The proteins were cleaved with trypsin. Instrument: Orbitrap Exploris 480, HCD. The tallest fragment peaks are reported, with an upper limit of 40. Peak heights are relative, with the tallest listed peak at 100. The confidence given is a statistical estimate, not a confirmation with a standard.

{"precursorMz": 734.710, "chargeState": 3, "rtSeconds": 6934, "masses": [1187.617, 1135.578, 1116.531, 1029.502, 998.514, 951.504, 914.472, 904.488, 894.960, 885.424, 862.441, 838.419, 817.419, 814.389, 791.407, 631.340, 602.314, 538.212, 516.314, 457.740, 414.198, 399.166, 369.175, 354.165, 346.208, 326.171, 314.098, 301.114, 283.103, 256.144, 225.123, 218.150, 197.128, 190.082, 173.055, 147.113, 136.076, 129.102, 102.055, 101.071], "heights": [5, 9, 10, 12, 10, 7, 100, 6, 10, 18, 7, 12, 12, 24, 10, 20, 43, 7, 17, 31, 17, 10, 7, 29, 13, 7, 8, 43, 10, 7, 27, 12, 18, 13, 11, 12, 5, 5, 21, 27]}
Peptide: DGQLLYTYLHLAPDPEQTK (firm, 99%)
Formula: C100H152N24O32
Calculated monoisotopic mass: 2201.1004 Da
Explained intensity: 42%
Backbone bonds with an ion: 10 of 18
Measured neutral mass: 2201.108 Da
Residues whose order the peaks leave open: D1-G2, Y6-L9, P13-D14, P15-T18
Marked peaks: 602.314 is y5; 301.114 is b3; 101.071 is imm Q; 814.389 is y7; 102.055 is imm E; 885.424 is y8; 414.198 is b4; 838.419 is y14++; 147.113 is y1; 173.055 is b2; 998.514 is y9; 283.103 is b3-H2O; 894.960 is y15++; 1135.578 is y10; 951.504 is y16++; 129.102 is y1-H2O; 136.076 is imm Y